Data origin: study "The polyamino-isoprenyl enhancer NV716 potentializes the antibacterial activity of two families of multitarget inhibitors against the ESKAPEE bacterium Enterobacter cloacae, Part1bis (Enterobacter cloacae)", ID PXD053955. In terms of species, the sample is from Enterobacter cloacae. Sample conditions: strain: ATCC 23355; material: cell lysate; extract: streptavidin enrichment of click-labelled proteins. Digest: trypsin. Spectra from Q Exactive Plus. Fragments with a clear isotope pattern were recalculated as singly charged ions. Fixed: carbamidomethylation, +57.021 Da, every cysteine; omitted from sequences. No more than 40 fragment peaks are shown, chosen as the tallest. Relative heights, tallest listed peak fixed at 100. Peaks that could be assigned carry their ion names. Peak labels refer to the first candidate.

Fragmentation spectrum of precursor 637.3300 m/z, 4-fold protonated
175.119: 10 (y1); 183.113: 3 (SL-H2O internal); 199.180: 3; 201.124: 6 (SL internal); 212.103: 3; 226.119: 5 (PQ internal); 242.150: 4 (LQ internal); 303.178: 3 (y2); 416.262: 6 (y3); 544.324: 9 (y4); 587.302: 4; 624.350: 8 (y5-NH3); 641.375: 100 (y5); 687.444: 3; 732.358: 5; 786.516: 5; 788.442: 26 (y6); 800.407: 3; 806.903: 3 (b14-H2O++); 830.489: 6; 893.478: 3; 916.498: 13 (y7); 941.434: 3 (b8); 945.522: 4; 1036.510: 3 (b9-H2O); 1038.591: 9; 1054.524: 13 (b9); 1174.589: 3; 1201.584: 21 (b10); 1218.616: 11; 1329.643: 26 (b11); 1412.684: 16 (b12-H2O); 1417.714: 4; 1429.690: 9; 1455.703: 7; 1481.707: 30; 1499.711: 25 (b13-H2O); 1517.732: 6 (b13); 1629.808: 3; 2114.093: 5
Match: TGFHM(+15.99)LHTLFQTSLQFPQIQR
Match confidence: 98%
Modifications: oxidation on M5
Elemental formula: C116H176N32O31S
Monoisotopic mass: 2545.2900 Da
Mass error: +0.4 ppm
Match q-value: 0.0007
Order not shown by the fragments: T1-T8, T12-S13